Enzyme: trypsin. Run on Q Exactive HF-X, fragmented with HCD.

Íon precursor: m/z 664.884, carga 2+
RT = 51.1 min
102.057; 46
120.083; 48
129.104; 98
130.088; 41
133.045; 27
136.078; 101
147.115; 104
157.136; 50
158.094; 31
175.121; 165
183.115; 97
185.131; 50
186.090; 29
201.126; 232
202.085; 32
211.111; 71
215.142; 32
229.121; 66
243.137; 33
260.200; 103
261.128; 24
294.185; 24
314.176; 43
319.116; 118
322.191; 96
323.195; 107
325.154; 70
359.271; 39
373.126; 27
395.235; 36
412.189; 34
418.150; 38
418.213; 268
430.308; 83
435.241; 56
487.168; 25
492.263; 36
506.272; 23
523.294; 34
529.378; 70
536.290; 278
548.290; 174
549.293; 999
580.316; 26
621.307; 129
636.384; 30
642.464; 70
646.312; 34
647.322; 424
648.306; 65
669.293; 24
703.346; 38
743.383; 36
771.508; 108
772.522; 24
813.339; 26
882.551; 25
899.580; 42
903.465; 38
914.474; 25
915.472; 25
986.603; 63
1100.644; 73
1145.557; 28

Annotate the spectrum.
a1+ 102.057, y1-H2O+ 129.104, y1-NH3+ 130.088, y1+ 147.115, a2+ 201.126, b2-H2O+ 211.111, b2+ 229.121, y2+ 260.200, b3-H2O+ 325.154, y3+ 359.271, b4-H2O+ 412.189, y4+ 430.308, y5+ 529.378, y6+ 642.464, b6-H2O+ 669.293, y7+ 771.508, y9+ 986.603, y10+ 1100.644

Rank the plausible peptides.
  EVNSQEIVAVLK	0.99

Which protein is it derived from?
CopY/TcrY family copper transport repressor (CKN69_07670, A0A2R8A0A6, Carnobacterium divergens), residues 25 to 36; the same sequence is also encoded elsewhere (other genes: 1).

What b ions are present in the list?
b2.

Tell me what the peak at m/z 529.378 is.
The peak at m/z 529.378 is assigned to y5+, which represents the last 5 residues (VAVLK), charge 1+.

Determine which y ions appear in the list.
y1, y2, y3, y4, y5, y6, y7, y9 and y10.